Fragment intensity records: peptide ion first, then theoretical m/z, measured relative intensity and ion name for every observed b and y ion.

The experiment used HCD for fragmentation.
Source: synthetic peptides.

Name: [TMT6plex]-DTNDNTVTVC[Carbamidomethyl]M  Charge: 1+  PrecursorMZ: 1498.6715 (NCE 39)
  m/z 310.089 intensité 8 y(2)
  m/z 345.197 intensité 59 b(1)
  m/z 446.245 intensité 19 b(2)
  m/z 560.288 intensité 21 b(3)
  m/z 675.315 intensité 100 b(4)
  m/z 789.358 intensité 51 b(5)
  m/z 890.405 intensité 31 b(6)
  m/z 989.474 intensité 9 b(7)
  m/z 1090.521 intensité 4 b(8)

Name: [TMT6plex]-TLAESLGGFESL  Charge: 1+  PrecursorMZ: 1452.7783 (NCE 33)
  m/z 331.218 intensité 36 b(1)
  m/z 444.302 intensité 51 b(2)
  m/z 515.339 intensité 57 b(3)
  m/z 609.288 intensité 2 y(6)
  m/z 644.382 intensité 99 b(4)
  m/z 722.372 intensité 2 y(7)
  m/z 731.414 intensité 100 b(5)
  m/z 809.404 intensité 1 y(8)
  m/z 844.498 intensité 50 b(6)
  m/z 901.519 intensité 43 b(7)
  m/z 958.541 intensité 42 b(8)
  m/z 1105.609 intensité 30 b(9)
  m/z 1234.652 intensité 32 b(10)
  m/z 1321.684 intensité 14 b(11)

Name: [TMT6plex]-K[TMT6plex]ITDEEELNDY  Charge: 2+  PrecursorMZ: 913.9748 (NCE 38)
  m/z 182.081 intensité 13 y(1)
  m/z 297.108 intensité 14 y(2)
  m/z 411.151 intensité 3 y(3)
  m/z 523.318 intensité 38 b(5)++
  m/z 587.428 intensité 19 b(1)
  m/z 587.840 intensité 74 b(6)++
  m/z 652.361 intensité 100 b(7)++
  m/z 700.512 intensité 6 b(2)
  m/z 708.903 intensité 14 b(8)++
  m/z 765.924 intensité 8 b(9)++
  m/z 801.560 intensité 3 b(3)
  m/z 823.438 intensité 10 b(10)++
  m/z 916.587 intensité 17 b(4)
  m/z 1045.629 intensité 6 b(5)
  m/z 1174.672 intensité 9 b(6)
  m/z 1303.715 intensité 9 b(7)

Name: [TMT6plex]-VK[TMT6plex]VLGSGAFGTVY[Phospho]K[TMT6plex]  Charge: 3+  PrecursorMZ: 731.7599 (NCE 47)
  m/z 329.239 intensité 70 b(1)
  m/z 343.752 intensité 79 b(2)++
  m/z 359.691 intensité 14 y(3)++
  m/z 376.276 intensité 100 y(1)
  m/z 393.286 intensité 62 b(3)++
  m/z 410.214 intensité 1 y(4)++
  m/z 449.828 intensité 37 b(4)++
  m/z 478.339 intensité 38 b(5)++
  m/z 521.855 intensité 51 b(6)++
  m/z 550.366 intensité 90 b(7)++
  m/z 585.884 intensité 37 b(8)++
  m/z 619.305 intensité 64 y(2)
  m/z 659.418 intensité 9 b(9)++
  m/z 686.497 intensité 41 b(2)
  m/z 687.929 intensité 11 b(10)++
  m/z 718.374 intensité 17 y(3)
  m/z 738.453 intensité 2 b(11)++
  m/z 785.565 intensité 17 b(3)
  m/z 819.422 intensité 7 y(4)
  m/z 876.443 intensité 11 y(5)
  m/z 898.649 intensité 9 b(4)
  m/z 955.670 intensité 6 b(5)
  m/z 1023.511 intensité 3 y(6)
  m/z 1042.703 intensité 5 b(6)
  m/z 1099.724 intensité 9 b(7)
  m/z 1170.761 intensité 5 b(8)

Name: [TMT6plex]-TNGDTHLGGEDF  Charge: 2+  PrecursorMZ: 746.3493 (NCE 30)
  m/z 166.086 intensité 3 y(1)
  m/z 281.113 intensité 9 y(2)
  m/z 331.218 intensité 3 b(1)
  m/z 410.156 intensité 1 y(3)
  m/z 428.212 intensité 100 b(6)++
  m/z 445.261 intensité 3 b(2)
  m/z 467.177 intensité 1 y(4)
  m/z 484.754 intensité 29 b(7)++
  m/z 513.264 intensité 34 b(8)++
  m/z 524.199 intensité 5 y(5)
  m/z 541.775 intensité 24 b(9)++
  m/z 606.296 intensité 46 b(10)++
  m/z 617.309 intensité 52 b(4)
  m/z 637.283 intensité 11 y(6)
  m/z 663.810 intensité 76 b(11)++
  m/z 718.357 intensité 41 b(5)
  m/z 774.342 intensité 5 y(7)
  m/z 855.416 intensité 36 b(6)
  m/z 875.389 intensité 11 y(8)
  m/z 968.500 intensité 12 b(7)
  m/z 1025.521 intensité 2 b(8)
  m/z 1161.481 intensité 1 y(11)

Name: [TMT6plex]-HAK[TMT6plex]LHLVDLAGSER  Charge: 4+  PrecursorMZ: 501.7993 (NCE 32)
  m/z 175.119 intensité 9 y(1)
  m/z 260.130 intensité 1 y(5)++
  m/z 303.541 intensité 2 b(4)+++
  m/z 304.162 intensité 1 y(2)
  m/z 316.672 intensité 2 y(6)++
  m/z 349.227 intensité 73 b(5)+++
  m/z 367.229 intensité 2 b(1)
  m/z 386.922 intensité 50 b(6)+++
  m/z 391.194 intensité 3 y(3)
  m/z 398.266 intensité 13 b(3)++
  m/z 419.945 intensité 18 b(7)+++
  m/z 448.215 intensité 40 y(4)
  m/z 454.808 intensité 40 b(4)++
  m/z 458.287 intensité 100 b(8)+++
  m/z 495.982 intensité 10 b(9)+++
  m/z 519.252 intensité 49 y(5)
  m/z 519.661 intensité 4 b(10)+++
  m/z 523.337 intensité 91 b(5)++
  m/z 538.668 intensité 2 b(11)+++
  m/z 579.879 intensité 19 b(6)++
  m/z 632.336 intensité 32 y(6)
  m/z 686.927 intensité 30 b(8)++
  m/z 743.469 intensité 3 b(9)++
  m/z 747.363 intensité 73 y(7)
  m/z 846.432 intensité 33 y(8)
  m/z 959.516 intensité 6 y(9)